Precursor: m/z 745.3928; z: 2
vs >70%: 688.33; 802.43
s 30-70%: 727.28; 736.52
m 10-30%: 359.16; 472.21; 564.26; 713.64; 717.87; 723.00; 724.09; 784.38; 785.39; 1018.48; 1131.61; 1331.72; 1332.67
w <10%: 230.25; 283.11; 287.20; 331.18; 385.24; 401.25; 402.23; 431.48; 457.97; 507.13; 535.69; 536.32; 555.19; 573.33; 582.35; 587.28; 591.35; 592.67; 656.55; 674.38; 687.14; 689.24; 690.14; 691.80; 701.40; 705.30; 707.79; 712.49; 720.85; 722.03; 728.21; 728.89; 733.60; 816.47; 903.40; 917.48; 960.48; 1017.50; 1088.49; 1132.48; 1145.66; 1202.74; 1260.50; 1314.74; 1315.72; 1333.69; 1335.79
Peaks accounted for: 587.28: y7, 674.38: y8 +S, 802.43: y9 +Q, 917.48: y10 +D, 1018.48: y11 +T, 1131.61: y12 +I, 359.16: b1 +[TMT6plex]-E, 472.21: b2 +I, 573.33: b3 +T, 688.33: b4 +D, 816.47: b5 +Q, 903.40: b6 +S, 960.48: b7 +G, 1017.50: b8 +G, 1088.49: b9 +A, 1145.66: b10 +G, 1202.74: b11 +G, 1315.72: b12 +L, 385.24: y4-NH3, 784.38: y9-H2O, 785.39: y9-NH3, 555.19: b3-H2O, 331.18: a1, 736.52: prec-H2O 2+, 689.24: b4 isotope, 1132.48: y12 isotope
Putative IDs:
  [TMT6plex]-EITDQSGGAGGLR - 99%
Calculated mass: 1488.7735 Da
Matched intensity: 61%
Protein: Transmembrane emp24 domain-containing protein 10 (Tmed10, Q63584)
Protein positions: 59-71
Species: Rattus norvegicus
Measured neutral mass: 1488.771 Da
Cleavage: one end was not made by the enzyme

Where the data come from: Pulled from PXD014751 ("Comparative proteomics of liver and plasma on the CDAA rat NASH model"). Species of origin: Rattus norvegicus. Conditions of this sample: strain: Han Wistar (RjHan:WI); time: 12 weeks on diet; diet: CDAA and CSAA animals mixed in one TMT plex. Peptides were generated by digestion with trypsin. Spectra were recorded on Orbitrap Fusion Lumos using CID fragmentation. Fragment m/z values are accurate only to about 0.5.